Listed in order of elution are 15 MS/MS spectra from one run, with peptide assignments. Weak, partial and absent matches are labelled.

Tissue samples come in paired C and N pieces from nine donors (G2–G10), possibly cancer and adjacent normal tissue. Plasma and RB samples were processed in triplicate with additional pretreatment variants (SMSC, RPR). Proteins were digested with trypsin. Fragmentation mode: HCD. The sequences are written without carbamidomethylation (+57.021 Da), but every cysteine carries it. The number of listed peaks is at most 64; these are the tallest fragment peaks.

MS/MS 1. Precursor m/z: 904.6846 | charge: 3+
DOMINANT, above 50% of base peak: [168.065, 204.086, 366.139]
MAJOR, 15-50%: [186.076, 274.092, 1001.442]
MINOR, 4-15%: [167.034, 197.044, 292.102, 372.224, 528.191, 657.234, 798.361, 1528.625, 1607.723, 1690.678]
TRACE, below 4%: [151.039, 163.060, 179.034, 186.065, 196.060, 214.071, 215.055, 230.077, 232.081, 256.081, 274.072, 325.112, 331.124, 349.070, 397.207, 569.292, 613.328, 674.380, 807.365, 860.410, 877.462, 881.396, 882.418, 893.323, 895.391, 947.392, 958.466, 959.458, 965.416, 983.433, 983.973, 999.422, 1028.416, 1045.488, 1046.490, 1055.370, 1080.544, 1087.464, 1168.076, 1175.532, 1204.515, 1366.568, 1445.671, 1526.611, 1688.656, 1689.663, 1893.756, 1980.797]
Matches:
1) N[+1913.6770]DTASYK, probability 0.90
Elemental formula: C106H170N14O67; Stretches of unproven order: N1-D2, S5-K7
What each peak is: 168.065 = ox HexNAc-2H2O | 186.076 = ox HexNAc-H2O | 204.086 = ox HexNAc | 230.077 = b(2) | 274.092 = ox NeuAc-H2O | 292.102 = ox NeuAc | 331.124 = b(3) | 366.139 = ox HexHexNAc | 397.207 = y(3) | 528.191 = ox Hex2HexNAc | 569.292 = y(5) | 657.234 = ox HexHexNAcNeuAc | 798.361 = Y0 | 1001.442 = Y1 | 1204.515 = Y2 | 1366.568 = Y3 | 1528.625 = Y4 | 1690.678 = Y5

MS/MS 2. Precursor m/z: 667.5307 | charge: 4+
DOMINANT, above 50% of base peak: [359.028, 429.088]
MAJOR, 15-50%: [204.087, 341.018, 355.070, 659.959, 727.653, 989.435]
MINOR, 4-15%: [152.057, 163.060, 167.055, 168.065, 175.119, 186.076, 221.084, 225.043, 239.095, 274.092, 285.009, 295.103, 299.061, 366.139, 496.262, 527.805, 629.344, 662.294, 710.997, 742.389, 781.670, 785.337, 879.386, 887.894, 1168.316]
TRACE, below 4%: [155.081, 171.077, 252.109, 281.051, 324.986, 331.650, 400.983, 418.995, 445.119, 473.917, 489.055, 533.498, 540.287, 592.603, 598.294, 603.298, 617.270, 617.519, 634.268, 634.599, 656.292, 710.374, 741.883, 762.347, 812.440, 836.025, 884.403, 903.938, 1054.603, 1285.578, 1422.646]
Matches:
1) N[+892.3172]HTHGACLVECPSHR, probability 0.90
Elemental formula: C105H167N29O48S2; Stretches of unproven order: N1-H2, G5-L8, P12-H14
What each peak is: 168.065 = ox HexNAc-2H2O | 175.119 = y(1) | 186.076 = ox HexNAc-H2O | 204.087 = ox HexNAc | 252.109 = b(2) | 366.139 = ox HexHexNAc | 496.262 = y(4) | 656.292 = y(5) | 659.959 = Y1+++ | 727.653 = Y2+++ | 762.347 = y(13)++ | 781.670 = Y3+++ | 785.337 = y(6) | 884.403 = y(7) | 887.894 = Y0++ | 989.435 = Y1++ | 1285.578 = y(11) | 1422.646 = y(12)

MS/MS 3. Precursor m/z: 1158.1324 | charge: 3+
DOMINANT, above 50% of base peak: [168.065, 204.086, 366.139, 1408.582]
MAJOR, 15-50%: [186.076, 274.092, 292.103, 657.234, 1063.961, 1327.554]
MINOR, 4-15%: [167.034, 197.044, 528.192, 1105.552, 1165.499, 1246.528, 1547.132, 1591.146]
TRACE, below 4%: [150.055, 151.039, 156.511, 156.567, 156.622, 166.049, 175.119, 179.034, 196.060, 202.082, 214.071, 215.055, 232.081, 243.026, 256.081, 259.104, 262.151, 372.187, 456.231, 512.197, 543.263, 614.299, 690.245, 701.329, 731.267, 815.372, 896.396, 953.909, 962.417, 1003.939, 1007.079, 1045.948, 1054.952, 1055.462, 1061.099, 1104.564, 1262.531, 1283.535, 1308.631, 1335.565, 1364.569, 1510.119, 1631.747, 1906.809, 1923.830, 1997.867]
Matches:
1) NSGLYTCQANNSASGHSR carrying about 1549 Da of N-glycan of unsettled composition, probability 0.90
What each peak is: 168.065 = ox HexNAc-2H2O | 175.119 = y(1) | 186.076 = ox HexNAc-H2O | 202.082 = b(2) | 204.086 = ox HexNAc | 259.104 = b(3) | 262.151 = y(2) | 274.092 = ox NeuAc-H2O | 292.103 = ox NeuAc | 366.139 = ox HexHexNAc | 372.187 = b(4) | 456.231 = y(4) | 528.192 = ox Hex2HexNAc | 543.263 = y(5) | 614.299 = y(6) | 657.234 = ox HexHexNAcNeuAc | 701.329 = y(7) | 815.372 = y(8) | 896.396 = y(17)-H2O++ | 962.417 = Y0++ | 1063.961 = Y1++ | 1165.499 = Y2++ | 1246.528 = Y3++ | 1327.554 = Y4++ | 1408.582 = Y5++ | 1923.830 = Y0

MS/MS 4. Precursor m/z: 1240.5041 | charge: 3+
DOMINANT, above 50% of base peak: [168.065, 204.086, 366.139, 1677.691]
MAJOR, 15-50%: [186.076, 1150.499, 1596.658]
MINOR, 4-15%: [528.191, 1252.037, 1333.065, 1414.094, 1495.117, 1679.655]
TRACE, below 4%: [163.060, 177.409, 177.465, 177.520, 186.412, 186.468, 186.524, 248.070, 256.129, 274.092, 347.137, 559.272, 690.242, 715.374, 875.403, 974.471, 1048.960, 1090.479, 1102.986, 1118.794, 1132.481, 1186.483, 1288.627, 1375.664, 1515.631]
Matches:
1) SCVCTN[+1622.5816]SSQVVCRPEEGK, probability 0.90
Elemental formula: C143H239N31O77S3; Stretches of unproven order: S1-C2, C4-N6, S8-V10, P14-K18
What each peak is: 168.065 = ox HexNAc-2H2O | 186.076 = ox HexNAc-H2O | 204.086 = ox HexNAc | 248.070 = b(2) | 347.137 = b(3) | 366.139 = ox HexHexNAc | 528.191 = ox Hex2HexNAc | 559.272 = y(5) | 715.374 = y(6) | 875.403 = y(7) | 974.471 = y(8) | 1048.960 = Y0++ | 1150.499 = Y1++ | 1252.037 = Y2++ | 1288.627 = y(11) | 1333.065 = Y3++ | 1375.664 = y(12) | 1414.094 = Y4++ | 1495.117 = Y5++

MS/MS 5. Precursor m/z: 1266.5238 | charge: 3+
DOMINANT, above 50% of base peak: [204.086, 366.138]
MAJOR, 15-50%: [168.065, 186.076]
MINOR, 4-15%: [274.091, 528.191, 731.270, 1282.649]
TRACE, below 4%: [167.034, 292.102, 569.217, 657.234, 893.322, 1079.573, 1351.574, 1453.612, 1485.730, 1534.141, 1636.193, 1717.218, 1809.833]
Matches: none found

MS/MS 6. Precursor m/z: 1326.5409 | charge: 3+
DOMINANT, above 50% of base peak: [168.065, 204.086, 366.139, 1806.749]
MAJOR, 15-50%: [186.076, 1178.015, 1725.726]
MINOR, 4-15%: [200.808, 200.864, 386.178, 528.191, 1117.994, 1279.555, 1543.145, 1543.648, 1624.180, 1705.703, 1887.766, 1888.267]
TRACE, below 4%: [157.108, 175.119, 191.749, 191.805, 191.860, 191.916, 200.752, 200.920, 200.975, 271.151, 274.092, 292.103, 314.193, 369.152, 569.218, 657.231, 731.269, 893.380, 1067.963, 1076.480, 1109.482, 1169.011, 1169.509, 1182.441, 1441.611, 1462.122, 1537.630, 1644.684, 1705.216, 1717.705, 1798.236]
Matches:
1) RNDAGSYECEIQNPASAN[+1825.6610]R, probability 0.90
Elemental formula: C155H249N35O84S; Stretches of unproven order: R1-N2, A4-E8, C9-E10, I11-N13, P14-N18
What each peak is: 157.108 = y(1)-H2O | 168.065 = ox HexNAc-2H2O | 175.119 = y(1) | 186.076 = ox HexNAc-H2O | 204.086 = ox HexNAc | 271.151 = b(2) | 366.139 = ox HexHexNAc | 369.152 = b(3)-NH3 | 386.178 = b(3) | 528.191 = ox Hex2HexNAc | 893.380 = b(8) | 1076.480 = Y0++ | 1178.015 = Y1++ | 1182.441 = b(10) | 1279.555 = Y2++ | 1441.611 = Y4++ | 1537.630 = b(13)

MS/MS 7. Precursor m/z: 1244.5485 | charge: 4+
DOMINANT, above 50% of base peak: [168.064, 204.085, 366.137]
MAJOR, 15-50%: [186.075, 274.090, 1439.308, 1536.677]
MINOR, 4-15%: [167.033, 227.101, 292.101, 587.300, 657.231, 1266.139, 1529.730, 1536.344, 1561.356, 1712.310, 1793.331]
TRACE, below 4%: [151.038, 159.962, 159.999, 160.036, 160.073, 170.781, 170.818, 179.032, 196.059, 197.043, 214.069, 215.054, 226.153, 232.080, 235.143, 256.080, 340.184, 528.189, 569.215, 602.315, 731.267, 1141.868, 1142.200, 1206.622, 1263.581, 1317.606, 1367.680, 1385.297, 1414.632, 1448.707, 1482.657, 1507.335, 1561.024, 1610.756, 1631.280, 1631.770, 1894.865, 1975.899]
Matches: no peptide assigned

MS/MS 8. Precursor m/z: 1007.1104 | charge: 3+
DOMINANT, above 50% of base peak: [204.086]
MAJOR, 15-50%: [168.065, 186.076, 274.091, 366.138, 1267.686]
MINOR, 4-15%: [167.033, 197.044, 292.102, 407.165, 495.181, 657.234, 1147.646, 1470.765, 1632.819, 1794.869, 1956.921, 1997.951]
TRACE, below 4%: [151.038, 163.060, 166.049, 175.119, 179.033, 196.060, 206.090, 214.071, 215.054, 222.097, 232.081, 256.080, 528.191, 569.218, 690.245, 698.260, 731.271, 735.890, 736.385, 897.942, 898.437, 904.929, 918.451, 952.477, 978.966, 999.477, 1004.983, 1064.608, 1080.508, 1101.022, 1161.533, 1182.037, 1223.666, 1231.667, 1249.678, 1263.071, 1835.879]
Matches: no reliable match

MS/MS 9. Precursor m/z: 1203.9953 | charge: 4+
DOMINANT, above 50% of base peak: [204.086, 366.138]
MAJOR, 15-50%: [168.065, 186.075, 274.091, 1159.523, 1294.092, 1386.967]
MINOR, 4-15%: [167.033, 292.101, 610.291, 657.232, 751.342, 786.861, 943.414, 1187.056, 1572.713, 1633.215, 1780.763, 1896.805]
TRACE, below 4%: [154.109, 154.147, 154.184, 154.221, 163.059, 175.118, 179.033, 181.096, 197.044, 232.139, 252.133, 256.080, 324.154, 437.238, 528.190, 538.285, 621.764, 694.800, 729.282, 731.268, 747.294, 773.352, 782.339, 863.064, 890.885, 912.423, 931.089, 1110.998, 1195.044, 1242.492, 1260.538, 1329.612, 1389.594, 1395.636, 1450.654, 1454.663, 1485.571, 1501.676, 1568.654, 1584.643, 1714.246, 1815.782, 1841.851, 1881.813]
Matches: not identified

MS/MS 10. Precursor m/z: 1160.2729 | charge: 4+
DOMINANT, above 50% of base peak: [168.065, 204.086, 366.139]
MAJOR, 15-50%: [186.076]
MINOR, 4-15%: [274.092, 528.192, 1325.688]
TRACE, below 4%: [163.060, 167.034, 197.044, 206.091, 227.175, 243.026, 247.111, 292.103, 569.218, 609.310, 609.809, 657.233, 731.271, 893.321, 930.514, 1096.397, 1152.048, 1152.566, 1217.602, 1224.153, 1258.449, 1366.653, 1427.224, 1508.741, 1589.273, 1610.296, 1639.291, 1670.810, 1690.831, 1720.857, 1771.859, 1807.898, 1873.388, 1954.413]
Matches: no peptide assigned

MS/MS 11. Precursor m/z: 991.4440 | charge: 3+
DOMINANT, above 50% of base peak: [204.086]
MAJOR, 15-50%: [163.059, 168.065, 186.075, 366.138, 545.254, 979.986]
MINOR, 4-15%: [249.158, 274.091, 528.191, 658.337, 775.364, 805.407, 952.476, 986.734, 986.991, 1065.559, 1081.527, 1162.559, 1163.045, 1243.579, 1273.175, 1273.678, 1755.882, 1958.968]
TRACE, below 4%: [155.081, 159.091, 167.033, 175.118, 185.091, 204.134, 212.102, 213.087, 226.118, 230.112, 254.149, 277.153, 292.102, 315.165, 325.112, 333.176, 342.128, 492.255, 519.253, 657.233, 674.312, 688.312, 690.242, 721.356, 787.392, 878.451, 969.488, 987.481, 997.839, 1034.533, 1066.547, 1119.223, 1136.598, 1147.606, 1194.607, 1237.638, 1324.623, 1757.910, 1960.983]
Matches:
1) YLGNATAIFFLPDEGK carrying about 1216 Da of N-glycan of unsettled composition, probability 0.90
What each peak is: 168.065 = ox HexNAc-2H2O | 185.091 = int. PD-CO | 186.075 = ox HexNAc-H2O | 204.086 = ox HexNAc | 204.134 = y(2) | 213.087 = int. PD | 249.158 = a(2) | 277.153 = b(2) | 315.165 = y(3)-H2O | 333.176 = y(3) | 342.128 = int. PDE | 366.138 = ox HexHexNAc | 519.253 = b(5) | 528.191 = ox Hex2HexNAc | 545.254 = y(5) | 658.337 = y(6) | 674.312 = b(7)-NH3 | 721.356 = Y2+++ | 775.364 = Y3+++ | 787.392 = b(8)-NH3 | 805.407 = y(7) | 878.451 = Y0++ | 952.476 = y(8) | 979.986 = Y1++ | 1065.559 = y(9) | 1081.527 = b(10)-NH3 | 1136.598 = y(10) | 1162.559 = Y3++ | 1194.607 = b(11)-NH3 | 1237.638 = y(11) | 1243.579 = Y4++ | 1755.882 = Y0 | 1958.968 = Y1

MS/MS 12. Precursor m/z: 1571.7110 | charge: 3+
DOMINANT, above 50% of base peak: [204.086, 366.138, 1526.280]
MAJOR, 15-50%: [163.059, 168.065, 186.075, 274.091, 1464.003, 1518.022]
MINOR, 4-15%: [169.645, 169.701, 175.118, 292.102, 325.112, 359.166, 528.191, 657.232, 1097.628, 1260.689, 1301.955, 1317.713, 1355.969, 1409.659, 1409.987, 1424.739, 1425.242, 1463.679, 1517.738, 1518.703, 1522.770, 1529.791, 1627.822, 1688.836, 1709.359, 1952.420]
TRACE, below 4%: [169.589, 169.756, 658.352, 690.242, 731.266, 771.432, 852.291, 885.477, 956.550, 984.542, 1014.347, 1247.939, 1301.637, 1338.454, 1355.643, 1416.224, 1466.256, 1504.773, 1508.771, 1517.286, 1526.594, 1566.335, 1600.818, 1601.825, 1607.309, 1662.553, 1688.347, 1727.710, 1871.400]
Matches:
1) RSDSVILNVLYGPDAPTISPLNTSYR, glycosylated (about 1865 Da of glycan, composition uncertain), probability 0.90
What each peak is: 168.065 = ox HexNAc-2H2O | 175.118 = y(1) | 186.075 = ox HexNAc-H2O | 204.086 = ox HexNAc | 359.166 = b(3) | 366.138 = ox HexHexNAc | 528.191 = ox Hex2HexNAc | 658.352 = b(6) | 771.432 = b(7) | 885.477 = b(8) | 956.550 = a(9) | 984.542 = b(9) | 1097.628 = b(10) | 1260.689 = b(11) | 1317.713 = b(12) | 1424.739 = Y0++ | 1425.242 = Y0++ M+1 | 1526.280 = Y1++ | 1529.791 = b(14) | 1600.818 = b(15) | 1601.825 = b(15) M+1 | 1627.822 = Y2++

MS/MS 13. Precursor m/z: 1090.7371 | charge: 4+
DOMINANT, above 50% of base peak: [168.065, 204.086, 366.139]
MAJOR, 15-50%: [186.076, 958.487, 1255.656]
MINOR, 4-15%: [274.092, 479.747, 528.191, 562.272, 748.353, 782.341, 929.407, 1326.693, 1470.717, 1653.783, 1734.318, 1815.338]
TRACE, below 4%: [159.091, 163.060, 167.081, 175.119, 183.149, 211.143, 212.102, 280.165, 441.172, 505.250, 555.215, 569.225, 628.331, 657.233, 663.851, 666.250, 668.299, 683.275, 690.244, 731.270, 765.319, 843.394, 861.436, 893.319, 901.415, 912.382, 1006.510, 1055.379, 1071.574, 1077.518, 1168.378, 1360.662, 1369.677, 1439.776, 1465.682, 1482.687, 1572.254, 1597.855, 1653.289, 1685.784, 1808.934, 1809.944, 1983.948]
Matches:
1) NPNNDQVFPN[+1622.5816]GTLAPSIPIWGGSWR, probability 0.90
Elemental formula: C186H283N39O81; Stretches of unproven order: N1-P2, N3-D5, P9-N10, G11-T12, P15-S16, G22-W24
What each peak is: 159.091 = imm. W | 168.065 = ox HexNAc-2H2O | 175.119 = y(1) | 183.149 = int. IP-CO | 186.076 = ox HexNAc-H2O | 204.086 = ox HexNAc | 211.143 = int. IP | 212.102 = b(2) | 366.139 = ox HexHexNAc | 441.172 = int. PNND | 479.747 = y(8)++ | 505.250 = y(4) | 528.191 = ox Hex2HexNAc | 555.215 = b(5) | 562.272 = y(5) | 628.331 = y(11)++ | 663.851 = y(12)++ | 666.250 = b(6)-NH3 | 668.299 = int. PNNDQV | 683.275 = b(6) | 748.353 = y(6) | 765.319 = b(7)-NH3 | 782.341 = b(7) | 861.436 = y(7) | 901.415 = a(8) | 912.382 = b(8)-NH3 | 929.407 = b(8) | 958.487 = y(8) | 1071.574 = y(9) | 1255.656 = y(11) | 1326.693 = y(12) | 1439.776 = y(13) | 1470.717 = Y1++ | 1482.687 = b(14) | 1572.254 = Y2++ | 1597.855 = y(15) | 1653.289 = Y3++ | 1653.783 = Y3++ M+1 | 1734.318 = Y4++ | 1808.934 = y(17) | 1809.944 = y(17) M+1 | 1815.338 = Y5++

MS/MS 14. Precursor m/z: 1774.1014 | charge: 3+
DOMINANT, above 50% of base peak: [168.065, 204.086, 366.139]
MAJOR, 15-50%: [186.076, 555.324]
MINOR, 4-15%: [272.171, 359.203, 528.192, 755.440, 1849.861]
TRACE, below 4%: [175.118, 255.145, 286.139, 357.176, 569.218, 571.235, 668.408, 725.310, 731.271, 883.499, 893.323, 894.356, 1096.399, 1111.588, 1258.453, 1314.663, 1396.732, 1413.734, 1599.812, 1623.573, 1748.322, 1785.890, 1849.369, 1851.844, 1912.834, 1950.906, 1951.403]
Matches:
1) DAVAFTCEPETQDATYLWWVNN[+1825.6610]QSLPVSPR, probability 0.90
Elemental formula: C226H343N45O100S; Stretches of unproven order: D1-V3, F5-E8, P9-L17, W19-V20, P26-V27
What each peak is: 168.065 = ox HexNAc-2H2O | 175.118 = y(1) | 186.076 = ox HexNAc-H2O | 204.086 = ox HexNAc | 255.145 = y(2)-NH3 | 272.171 = y(2) | 286.139 = b(3) | 357.176 = b(4) | 359.203 = y(3) | 366.139 = ox HexHexNAc | 528.192 = ox Hex2HexNAc | 555.324 = y(5) | 571.235 = int. PETQD | 668.408 = y(6) | 755.440 = y(7) | 883.499 = y(8) | 894.356 = b(8) | 1111.588 = y(10) | 1396.732 = y(12) | 1849.369 = Y1++ | 1849.861 = Y1++ M+1 | 1912.834 = b(17) | 1950.906 = Y2++ | 1951.403 = Y2++ M+1

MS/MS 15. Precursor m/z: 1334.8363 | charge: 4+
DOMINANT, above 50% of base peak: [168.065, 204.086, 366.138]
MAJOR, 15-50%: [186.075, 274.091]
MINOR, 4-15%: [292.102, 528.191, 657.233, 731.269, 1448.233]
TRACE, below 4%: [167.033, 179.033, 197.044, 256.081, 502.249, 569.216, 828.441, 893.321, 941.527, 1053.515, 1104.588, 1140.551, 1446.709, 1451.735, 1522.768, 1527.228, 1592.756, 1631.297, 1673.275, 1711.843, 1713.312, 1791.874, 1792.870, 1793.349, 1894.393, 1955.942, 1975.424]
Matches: not identified